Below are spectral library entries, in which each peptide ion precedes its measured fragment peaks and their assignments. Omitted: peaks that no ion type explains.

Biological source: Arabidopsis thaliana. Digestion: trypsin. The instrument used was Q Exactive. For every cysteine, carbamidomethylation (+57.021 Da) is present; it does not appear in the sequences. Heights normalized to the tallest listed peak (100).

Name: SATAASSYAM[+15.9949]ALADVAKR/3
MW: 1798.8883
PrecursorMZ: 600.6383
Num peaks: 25
313.150 18 b4-18
374.256 11 y3
384.193 9 b5-18
473.318 28 y4
495.778 16 y9^2
499.295 10 y10-64^2
531.292 26 y10^2
580.825 12 y11-64^2
588.348 35 y5
612.829 25 y11^2
624.345 14 y12-64^2
656.337 34 y12^2
659.383 93 y6
667.858 33 y13-64^2
699.856 68 y13^2
738.894 19 y15-64^2
770.888 41 y15^2
772.463 72 y7
789.421 15 y16-64^2
792.350 19 b9-18
821.418 37 y16^2
843.509 100 y8
990.543 55 y9
997.583 44 y10-64
1061.579 65 y10
Confidence in the match: high